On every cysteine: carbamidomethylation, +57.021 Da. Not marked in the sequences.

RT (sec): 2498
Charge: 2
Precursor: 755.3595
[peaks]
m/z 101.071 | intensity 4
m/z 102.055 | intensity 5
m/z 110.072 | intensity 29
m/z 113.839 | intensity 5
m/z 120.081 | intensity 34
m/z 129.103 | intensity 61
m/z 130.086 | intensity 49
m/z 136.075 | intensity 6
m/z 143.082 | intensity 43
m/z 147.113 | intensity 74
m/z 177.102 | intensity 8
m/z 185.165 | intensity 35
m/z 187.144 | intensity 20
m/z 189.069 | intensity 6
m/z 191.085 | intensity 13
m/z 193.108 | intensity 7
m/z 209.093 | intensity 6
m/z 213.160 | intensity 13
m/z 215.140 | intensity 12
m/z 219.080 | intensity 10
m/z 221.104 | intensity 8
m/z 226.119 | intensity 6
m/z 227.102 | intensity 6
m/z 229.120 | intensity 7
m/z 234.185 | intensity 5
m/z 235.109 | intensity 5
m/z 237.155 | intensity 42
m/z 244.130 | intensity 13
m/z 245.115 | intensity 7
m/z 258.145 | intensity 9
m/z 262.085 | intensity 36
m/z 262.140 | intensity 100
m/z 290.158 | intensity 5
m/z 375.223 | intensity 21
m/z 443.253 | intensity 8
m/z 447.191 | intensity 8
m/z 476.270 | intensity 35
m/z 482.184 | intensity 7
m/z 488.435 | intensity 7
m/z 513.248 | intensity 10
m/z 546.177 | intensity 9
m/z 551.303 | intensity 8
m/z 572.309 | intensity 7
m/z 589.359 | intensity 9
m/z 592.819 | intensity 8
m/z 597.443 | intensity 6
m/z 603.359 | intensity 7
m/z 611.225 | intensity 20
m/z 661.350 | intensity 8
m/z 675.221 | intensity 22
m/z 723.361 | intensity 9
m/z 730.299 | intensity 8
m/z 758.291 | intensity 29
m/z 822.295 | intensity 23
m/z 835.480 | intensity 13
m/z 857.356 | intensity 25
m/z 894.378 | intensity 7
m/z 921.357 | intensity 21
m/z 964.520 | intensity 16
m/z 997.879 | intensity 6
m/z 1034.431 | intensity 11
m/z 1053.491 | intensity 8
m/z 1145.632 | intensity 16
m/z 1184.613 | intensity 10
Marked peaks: 147.11 is y1, 262.14 is y2, 375.22 is y3, 476.27 is y4, 589.36 is y5, 835.48 is y7, 964.52 is y8, 551.30 is y9++, 262.09 is b2, 546.18 is b4, 675.22 is b5, 822.30 is b6, 921.36 is b7, 1034.43 is b8, 129.10 is y1-H2O, 130.09 is y1-NH3, 244.13 is y2-H2O, 245.12 is y2-NH3, 611.23 is b5-CH4SO, 758.29 is b6-CH4SO, 857.36 is b7-CH4SO, 723.36 is precursor-CH4SO++, 185.17 is internal VL-CO, 187.14 is internal LT-CO, 213.16 is internal VL, 215.14 is internal LT, 513.25 is internal HEFV, 102.06 is immonium E, 110.07 is immonium H, 120.08 is immonium F
Sequence: TCM[+15.9949]HEFVLTLDK, confident
Modifications: oxidation on M3
Formula: C65H104N16O21S2
Bond coverage: 10 of 11
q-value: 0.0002
Observed mass: 1508.704 Da
Residues the ladder does not order: T1-C2

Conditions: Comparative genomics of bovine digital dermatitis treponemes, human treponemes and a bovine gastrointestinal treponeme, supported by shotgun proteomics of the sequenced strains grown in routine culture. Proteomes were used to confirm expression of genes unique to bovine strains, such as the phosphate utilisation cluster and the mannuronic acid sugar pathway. Sample conditions: organism: Treponema pedis; material: cell pellet. The digest was prepared with trypsin. The experiment used Q Exactive as its mass spectrometer.